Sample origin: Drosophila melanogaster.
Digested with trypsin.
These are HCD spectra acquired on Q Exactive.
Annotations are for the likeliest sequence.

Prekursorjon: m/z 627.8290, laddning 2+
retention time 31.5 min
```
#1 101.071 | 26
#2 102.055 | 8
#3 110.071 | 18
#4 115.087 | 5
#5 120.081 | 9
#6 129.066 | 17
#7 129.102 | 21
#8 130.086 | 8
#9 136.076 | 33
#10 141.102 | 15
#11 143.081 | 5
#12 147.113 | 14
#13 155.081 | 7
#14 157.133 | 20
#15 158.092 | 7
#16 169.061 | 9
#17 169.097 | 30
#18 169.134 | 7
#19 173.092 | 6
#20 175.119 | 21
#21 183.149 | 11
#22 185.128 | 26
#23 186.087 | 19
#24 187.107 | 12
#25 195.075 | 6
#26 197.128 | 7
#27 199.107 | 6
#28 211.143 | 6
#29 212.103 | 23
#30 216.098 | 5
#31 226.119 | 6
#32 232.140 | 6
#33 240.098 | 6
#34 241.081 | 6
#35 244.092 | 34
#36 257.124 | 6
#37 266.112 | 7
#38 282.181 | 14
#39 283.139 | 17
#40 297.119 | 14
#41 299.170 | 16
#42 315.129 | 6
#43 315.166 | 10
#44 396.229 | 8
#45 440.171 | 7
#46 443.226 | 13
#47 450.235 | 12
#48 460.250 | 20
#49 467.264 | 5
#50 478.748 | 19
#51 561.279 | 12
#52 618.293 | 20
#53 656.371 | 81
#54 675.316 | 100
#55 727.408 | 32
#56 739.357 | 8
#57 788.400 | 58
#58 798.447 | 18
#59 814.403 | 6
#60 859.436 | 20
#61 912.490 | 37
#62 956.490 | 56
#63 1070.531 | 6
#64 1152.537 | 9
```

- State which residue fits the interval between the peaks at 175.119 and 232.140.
  Gap: 57.021 | Match: glycine (G) | Residue mass: 57.021

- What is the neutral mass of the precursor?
  The calculation (m/z − 1.00728) × 2 returns 1253.643 Da.

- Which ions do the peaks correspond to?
  175.119 y1 +R | 232.140 y2 +G | 561.279 y6 | 618.293 y7 +G | 675.316 y8 +G | 788.400 y9 +L | 859.436 y10 +A | 956.490 y11 +P | 478.748 y11^2+ | 1070.531 y12 +N | 185.128 b2 +LA | 299.170 b3 +N | 467.264 b5 +PA | 158.092 y1-NH3 | 450.235 b5-NH3 | 157.133 a2 | 282.181 internal PAL | 283.139 internal ANP

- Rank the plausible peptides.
  1) LANPALGGGGNTGR (99%)

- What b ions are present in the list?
  b2, b3 and b5.